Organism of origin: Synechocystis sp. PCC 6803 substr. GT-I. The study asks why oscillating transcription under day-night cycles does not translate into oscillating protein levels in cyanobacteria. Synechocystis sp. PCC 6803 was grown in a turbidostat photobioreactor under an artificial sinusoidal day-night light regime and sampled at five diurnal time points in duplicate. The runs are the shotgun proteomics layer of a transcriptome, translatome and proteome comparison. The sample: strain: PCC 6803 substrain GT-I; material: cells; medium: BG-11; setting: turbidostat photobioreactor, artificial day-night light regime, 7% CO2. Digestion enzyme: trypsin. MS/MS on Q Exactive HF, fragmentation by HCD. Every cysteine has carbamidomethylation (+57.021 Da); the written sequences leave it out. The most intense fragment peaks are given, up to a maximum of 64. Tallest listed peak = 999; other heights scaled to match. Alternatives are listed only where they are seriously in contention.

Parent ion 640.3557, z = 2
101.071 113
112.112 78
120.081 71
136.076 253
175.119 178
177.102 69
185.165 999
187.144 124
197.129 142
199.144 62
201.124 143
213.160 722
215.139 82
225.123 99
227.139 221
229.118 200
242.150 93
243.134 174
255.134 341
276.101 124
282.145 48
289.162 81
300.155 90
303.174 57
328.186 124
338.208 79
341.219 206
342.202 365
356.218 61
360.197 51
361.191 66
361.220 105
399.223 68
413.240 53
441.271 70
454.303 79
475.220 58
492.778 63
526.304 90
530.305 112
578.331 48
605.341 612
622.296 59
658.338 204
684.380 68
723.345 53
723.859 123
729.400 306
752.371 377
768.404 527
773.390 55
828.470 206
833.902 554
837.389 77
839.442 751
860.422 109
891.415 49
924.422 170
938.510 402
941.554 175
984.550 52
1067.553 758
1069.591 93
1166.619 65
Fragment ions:
y1	175.119
y5	605.341
y5(2+)	303.174
y6	768.404
y7	839.442
y8	938.510
y9	1067.553
y10	1166.619
b2	213.160
b3	342.202
b4	441.271
a2	185.165
internal VE-28	201.124
internal VE	229.118
internal EVA-18	282.145
internal EVA	300.155
internal VEV	328.186
internal VEVA	399.223
imm Y	136.076
Candidate peptides:
  IVEVAYPYVAR	confident
PTMs: none; Elemental formula: C61H94N14O16; Monoisotopic mass: 1278.6972 Da; Precursor error: -0.3 ppm; Explained intensity: 53%; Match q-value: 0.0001; Organism: Synechocystis sp.